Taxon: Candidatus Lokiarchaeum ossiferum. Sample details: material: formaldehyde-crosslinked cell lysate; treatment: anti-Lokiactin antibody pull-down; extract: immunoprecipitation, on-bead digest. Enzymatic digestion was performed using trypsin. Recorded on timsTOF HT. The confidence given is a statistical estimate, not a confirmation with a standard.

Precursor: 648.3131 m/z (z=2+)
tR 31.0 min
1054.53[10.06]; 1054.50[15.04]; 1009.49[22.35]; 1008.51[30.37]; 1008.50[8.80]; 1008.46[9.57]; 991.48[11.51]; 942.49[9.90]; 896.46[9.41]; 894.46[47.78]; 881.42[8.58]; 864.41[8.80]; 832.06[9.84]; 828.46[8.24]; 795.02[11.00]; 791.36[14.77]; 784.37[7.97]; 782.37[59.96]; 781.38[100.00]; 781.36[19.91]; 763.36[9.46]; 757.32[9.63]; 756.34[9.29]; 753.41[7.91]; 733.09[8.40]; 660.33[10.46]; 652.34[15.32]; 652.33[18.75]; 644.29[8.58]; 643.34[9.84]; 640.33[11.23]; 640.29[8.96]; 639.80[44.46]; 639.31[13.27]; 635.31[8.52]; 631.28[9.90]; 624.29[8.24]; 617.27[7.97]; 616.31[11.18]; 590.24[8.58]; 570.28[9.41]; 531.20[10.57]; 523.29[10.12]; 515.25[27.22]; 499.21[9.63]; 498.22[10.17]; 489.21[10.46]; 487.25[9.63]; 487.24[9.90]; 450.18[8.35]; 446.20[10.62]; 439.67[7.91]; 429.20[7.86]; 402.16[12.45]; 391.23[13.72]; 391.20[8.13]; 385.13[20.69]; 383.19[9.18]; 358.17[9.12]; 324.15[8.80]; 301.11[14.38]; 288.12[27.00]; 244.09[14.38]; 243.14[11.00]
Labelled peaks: 523.29 y4, 652.33 y5, 781.38 y6, 391.20 y6^2, 894.46 y7, 1008.50 y8, 288.12 b3, 402.16 b4, 515.25 b5, 644.29 b6, 635.31 y5-NH3, 763.36 y6-H2O, 991.48 y8-NH3, 385.13 b4-NH3, 498.22 b5-NH3, 487.25 a5, 639.31 precursor-H2O^2, 639.80 precursor-NH3^2, 301.11 int(GEN)
Possible sequences: {"TGENIEETFQK": "99%"}
Elemental formula: C55H86N14O22 | Calculated monoisotopic mass: 1294.6041 Da | Precursor mass error: +5.8 ppm | Share of listed intensity explained: 43% | Bonds covered: 5 of 10 | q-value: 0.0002 | From protein: GTP-binding protein (NEF87_003943, A0ABY6HWC9) | Organism: Candidatus Lokiarchaeum